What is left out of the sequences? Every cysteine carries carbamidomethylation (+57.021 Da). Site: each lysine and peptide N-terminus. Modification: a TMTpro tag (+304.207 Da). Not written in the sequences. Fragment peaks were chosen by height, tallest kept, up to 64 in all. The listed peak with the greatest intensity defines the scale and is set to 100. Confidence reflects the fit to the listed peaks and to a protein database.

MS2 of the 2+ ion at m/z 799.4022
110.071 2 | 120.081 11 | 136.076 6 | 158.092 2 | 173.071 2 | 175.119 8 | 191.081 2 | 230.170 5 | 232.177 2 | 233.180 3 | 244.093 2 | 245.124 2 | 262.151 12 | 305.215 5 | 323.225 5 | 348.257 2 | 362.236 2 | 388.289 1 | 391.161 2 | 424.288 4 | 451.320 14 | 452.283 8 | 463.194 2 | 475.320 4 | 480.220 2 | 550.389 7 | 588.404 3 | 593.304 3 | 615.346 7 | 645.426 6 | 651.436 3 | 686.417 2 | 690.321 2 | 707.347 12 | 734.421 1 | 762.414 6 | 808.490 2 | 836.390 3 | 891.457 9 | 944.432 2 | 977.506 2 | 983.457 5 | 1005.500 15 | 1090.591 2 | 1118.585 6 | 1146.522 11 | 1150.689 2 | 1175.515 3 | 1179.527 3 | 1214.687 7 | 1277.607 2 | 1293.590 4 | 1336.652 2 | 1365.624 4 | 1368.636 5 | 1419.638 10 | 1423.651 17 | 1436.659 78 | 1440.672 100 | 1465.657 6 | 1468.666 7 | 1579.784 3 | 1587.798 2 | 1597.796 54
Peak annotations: 175.119 -> y1, 262.151 -> y2, 480.220 -> y3, 593.304 -> y4, 707.347 -> y5, 836.390 -> y6, 983.457 -> y7, 1146.522 -> y8, 452.283 -> b1, 615.346 -> b2, 762.414 -> b3, 891.457 -> b4, 1005.500 -> b5, 1118.585 -> b6, 1336.652 -> b7, 158.092 -> y1-NH3, 245.124 -> y2-NH3, 463.194 -> y3-NH3, 690.321 -> y5-NH3, 424.288 -> a1, 734.421 -> a3, 977.506 -> a5, 1090.591 -> a6, 1597.796 -> prec, 391.161 -> int FEN, 120.081 -> imm. F, 136.076 -> imm. Y, 305.215 -> tag ion
Leading candidate: FYFENLW(+31.99)SR
Match probability: 0.90
Also possible: none found
Formula: C70[13C]7H105N15[15N]2O20; Monoisotopic mass: 1596.7897 Da; Error: +0.1 ppm; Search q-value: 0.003; Precursor neutral mass: 1596.790 Da; Residues the ladder does not order: none

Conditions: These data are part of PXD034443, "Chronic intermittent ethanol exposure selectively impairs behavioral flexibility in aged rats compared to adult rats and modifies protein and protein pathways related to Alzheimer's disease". The sample under study is from Rattus norvegicus. The sample: material: hippocampus; time: aged (70 weeks old at start); tmt mix: ethanol gavage and water gavage rats; fraction: 13. Proteins were cut into peptides with trypsin. Spectra were acquired on Q Exactive HF.